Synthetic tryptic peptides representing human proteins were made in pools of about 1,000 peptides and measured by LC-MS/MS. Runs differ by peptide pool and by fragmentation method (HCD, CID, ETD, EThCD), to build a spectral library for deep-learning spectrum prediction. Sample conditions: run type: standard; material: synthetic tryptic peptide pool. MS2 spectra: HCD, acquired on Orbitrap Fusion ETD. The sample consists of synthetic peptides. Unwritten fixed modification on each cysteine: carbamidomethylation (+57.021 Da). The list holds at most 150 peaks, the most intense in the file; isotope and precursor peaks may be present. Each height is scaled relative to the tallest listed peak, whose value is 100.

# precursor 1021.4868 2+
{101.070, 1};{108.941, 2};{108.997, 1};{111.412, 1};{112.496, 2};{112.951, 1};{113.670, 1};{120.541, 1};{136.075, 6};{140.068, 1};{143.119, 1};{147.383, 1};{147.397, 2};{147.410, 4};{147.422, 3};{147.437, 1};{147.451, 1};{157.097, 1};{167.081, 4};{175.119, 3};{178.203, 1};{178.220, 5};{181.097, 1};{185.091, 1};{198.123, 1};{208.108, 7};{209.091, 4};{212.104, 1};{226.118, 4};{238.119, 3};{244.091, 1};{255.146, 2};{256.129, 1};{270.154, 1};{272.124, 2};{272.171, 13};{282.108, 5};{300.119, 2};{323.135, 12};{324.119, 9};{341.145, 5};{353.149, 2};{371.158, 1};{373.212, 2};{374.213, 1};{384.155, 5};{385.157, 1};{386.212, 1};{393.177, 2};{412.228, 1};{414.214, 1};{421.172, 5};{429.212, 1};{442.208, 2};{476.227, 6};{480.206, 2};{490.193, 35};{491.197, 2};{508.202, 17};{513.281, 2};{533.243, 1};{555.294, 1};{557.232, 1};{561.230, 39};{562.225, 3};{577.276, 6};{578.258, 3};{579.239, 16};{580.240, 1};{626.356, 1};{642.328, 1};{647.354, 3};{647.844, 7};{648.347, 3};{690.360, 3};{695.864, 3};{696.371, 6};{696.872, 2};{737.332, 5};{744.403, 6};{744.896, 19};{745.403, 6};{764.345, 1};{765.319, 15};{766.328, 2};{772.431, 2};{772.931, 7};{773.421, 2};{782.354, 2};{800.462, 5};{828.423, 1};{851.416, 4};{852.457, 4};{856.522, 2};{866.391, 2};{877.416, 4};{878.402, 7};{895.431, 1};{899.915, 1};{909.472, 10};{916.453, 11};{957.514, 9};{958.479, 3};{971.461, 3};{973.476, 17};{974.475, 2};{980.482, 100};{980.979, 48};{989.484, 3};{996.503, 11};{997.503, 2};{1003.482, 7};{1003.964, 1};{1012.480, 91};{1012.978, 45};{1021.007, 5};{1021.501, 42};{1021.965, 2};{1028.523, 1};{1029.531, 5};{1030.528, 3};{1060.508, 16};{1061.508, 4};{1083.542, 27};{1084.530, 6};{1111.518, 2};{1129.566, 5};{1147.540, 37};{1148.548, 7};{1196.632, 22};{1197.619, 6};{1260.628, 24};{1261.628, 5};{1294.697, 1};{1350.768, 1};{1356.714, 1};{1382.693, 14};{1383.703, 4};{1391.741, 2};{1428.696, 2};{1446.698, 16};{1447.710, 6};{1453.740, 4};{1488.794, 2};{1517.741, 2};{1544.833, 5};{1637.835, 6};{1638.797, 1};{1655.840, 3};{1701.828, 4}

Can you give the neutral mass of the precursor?
Computed: 2040.959 Da. Method: (m/z − 1.00728) × 2.

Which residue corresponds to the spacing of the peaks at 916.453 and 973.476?
Difference 57.023, in line with glycine (G) (residue mass 57.021).

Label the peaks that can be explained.
  1012.480 prec-18^2
  1012.978 prec-18^2 13C
  1147.540 y11
  1083.542 y11-64
  1260.628 y12
  1196.632 y12-64
  508.202 b5-17
  973.476 y9
  1060.508 y10
  1446.698 y13
  579.239 b6-17
  765.319 b7-17
  1382.693 y13-64
  272.171 y2
  323.135 b3-18
  996.503 y10-64
  916.453 y8
  909.472 y9-64
  324.119 b3-17
  1148.548 y11 13C
  878.402 b8-17
  208.108 b2-18
  577.276 y5
  1637.835 y16-64
  1084.530 y11-64 13C
  1197.619 y12-64 13C
  1447.710 y13 13C
  476.227 y4
  282.108 internal DPS-18
  421.172 b4-17
  1261.628 y12 13C
  341.145 b3
  852.457 y8-64
  851.416 y16^2
  226.118 b2
  1383.703 y13-64 13C
  167.081 internal PS-18
  209.091 b2-17
  1061.508 y10 13C
  1453.740 y14-64
  1701.828 y16
  877.416 b8-18
  578.258 b6-18
  175.119 y1
  690.360 y6
  238.119 internal PSA-18
  989.484 prec-64^2
  442.208 internal PSAW
  513.281 y5-64
  974.475 y9 13C
  766.328 b7-17 13C
  1517.741 y14
  255.146 y2-17
  997.503 y10-64 13C
  1428.696 y13-18
  300.119 internal DPS
  626.356 y6-64
  412.228 y4-64
  642.328 internal PSAWLS
  185.091 internal PS
  256.129 internal PSA
  555.294 internal PSAWL
  895.431 b8
  371.158 internal DPSA
  101.070 a1
  580.240 b6-17 13C
  157.097 internal PS-28
  198.123 a2

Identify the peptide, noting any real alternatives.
{"QPDPSAWLSSGPELTGM(ox)PR": "firm, 99%"}